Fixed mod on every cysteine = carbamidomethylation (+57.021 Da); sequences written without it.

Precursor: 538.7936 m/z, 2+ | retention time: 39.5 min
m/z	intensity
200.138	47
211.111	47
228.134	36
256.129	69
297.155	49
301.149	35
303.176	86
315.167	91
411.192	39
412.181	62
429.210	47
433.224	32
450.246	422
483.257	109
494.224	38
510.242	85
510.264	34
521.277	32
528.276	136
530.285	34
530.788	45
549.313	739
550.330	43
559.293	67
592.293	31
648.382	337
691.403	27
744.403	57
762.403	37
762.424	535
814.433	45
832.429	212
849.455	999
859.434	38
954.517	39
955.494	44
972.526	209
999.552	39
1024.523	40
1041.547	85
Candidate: NLSNVVFAGR (confident, 99%)
Modified residues: none
Monoisotopic mass: 1075.5774 Da
Error: -4.4 ppm
Bonds covered: 6 of 9
From protein: Glycosyltransferase (CCNA_00466, A0A0H3C5G9)
Protein's organism: Caulobacter vibrioides
Neutral mass: 1075.573 Da
Residues whose order the peaks leave open: N1-L2, A8-R10
Annotated peaks: y3 = 303.176, y4 = 450.246, y5 = 549.313, y6 = 648.382, y7 = 762.424, y8 = 849.455, b2 = 228.134, b3 = 315.167, b4 = 429.210, b5 = 528.276, y4-NH3 = 433.224, y8-NH3 = 832.429, b2-NH3 = 211.111, b3-H2O = 297.155, b4-NH3 = 412.181, b5-H2O = 510.264, a2 = 200.138, precursor-NH3++ = 530.285, int SNV = 301.149

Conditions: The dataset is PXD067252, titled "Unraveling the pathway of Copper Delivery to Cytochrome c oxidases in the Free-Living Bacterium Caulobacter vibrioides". Species sampled: Caulobacter vibrioides NA1000. Sample conditions: strain: NA1000; material: whole cells. Digestion was done with trypsin. Note that the instrument was timsTOF Pro.